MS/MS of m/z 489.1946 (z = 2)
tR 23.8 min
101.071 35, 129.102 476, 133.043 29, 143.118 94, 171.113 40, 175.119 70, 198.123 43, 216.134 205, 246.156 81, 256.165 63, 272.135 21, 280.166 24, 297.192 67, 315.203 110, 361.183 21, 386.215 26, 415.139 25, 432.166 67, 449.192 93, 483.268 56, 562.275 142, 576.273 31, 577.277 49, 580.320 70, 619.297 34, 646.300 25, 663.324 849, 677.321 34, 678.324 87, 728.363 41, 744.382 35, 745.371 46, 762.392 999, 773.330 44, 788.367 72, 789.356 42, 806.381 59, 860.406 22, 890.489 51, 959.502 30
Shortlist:
#1 GM(ox)SYSTC(cam)R: 90%
Chemical formula: C37H60N12O15S2
Calculated mass: 976.3743 Da
Precursor mass error: +0.4 ppm
Bonds covered: 2 of 7
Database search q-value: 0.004
Precursor neutral mass: 976.375 Da
Order not fixed by the main ion series: G1-M2, S3-C7
Fragment assignments:
133.043  immonium C(cam)
175.119  y1
773.330  y6

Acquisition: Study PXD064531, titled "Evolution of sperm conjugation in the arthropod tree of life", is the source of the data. Conditions of this sample: organism: Cuerna striata; material: spermatostyles (pooled from several males); extract: SDS-PAGE gel slice, in-gel tryptic digest; fraction: gel slice 3. Enzyme used for proteolysis: trypsin. The experiment used Orbitrap Fusion Lumos as its mass spectrometer.